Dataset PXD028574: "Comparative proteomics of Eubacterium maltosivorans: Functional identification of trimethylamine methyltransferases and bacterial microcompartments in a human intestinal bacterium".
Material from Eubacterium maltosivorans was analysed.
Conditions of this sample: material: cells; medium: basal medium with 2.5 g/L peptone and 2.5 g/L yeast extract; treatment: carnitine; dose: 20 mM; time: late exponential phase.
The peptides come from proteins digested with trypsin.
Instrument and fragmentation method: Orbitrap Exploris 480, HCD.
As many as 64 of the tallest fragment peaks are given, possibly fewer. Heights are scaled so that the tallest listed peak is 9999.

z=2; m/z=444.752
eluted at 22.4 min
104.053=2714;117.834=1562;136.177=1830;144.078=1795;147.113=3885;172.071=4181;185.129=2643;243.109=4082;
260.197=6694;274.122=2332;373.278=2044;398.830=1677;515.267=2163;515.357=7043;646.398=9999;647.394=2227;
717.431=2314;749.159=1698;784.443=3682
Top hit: NGAMAALLK (almost certain, 99%)
Chemical formula: C38H69N11O11S; Monoisotopic mass: 887.4899 Da; Backbone bonds with an ion: 6 of 8; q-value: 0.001; Source protein: Formate--tetrahydrofolate ligase (fhs, A0A4P9C900); Protein positions: 242-250; Taxon: Eubacterium maltosivorans; Cleavage: one end was not made by the enzyme
Interpreted peaks: 104.053 is immonium M | 144.078 is a2 | 147.113 is y1 | 172.071 is b2 | 185.129 is AL internal | 243.109 is b3 | 260.197 is y2 | 274.122 is AMA internal | 373.278 is y3 | 515.357 is y5 | 646.398 is y6 | 717.431 is y7